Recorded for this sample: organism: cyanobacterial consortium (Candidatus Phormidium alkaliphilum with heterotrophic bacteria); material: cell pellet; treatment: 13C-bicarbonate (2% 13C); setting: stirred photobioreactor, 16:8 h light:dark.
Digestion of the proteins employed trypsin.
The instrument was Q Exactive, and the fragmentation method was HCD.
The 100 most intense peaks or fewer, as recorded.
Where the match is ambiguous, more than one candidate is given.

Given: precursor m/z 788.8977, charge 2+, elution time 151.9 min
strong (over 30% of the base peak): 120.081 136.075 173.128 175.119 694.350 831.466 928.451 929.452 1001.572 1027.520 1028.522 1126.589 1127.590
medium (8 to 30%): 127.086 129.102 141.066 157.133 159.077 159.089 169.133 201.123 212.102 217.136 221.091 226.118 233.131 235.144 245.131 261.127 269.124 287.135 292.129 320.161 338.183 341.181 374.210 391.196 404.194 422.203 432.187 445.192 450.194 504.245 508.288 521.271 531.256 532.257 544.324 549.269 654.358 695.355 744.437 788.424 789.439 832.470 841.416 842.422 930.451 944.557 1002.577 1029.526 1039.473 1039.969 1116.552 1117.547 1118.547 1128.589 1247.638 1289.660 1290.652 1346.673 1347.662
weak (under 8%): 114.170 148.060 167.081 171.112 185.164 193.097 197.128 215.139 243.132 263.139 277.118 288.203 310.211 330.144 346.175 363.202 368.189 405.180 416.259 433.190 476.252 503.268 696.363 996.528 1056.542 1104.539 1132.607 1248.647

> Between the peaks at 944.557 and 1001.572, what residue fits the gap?
The residue matching the gap of 57.015 is glycine (G), residue mass 57.021.

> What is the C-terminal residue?
Arginine (R)

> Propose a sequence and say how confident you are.
SLEDMGISTVQQLR
Certainty: good, 90%
Next best: nothing close

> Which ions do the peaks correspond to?
a2+ at 173.128, y1+ at 175.119, b2+ at 201.123, y2+ at 288.203, y3+ at 416.259, b4+ at 445.192, y4+ at 544.324, y6+ at 744.437, y7+ at 831.466, y7+ M+1 at 832.470, y8+ at 944.557, y9+ at 1001.572, y9+ M+1 at 1002.577, y10+ at 1132.607, y11+ at 1247.638, y11+ M+1 at 1248.647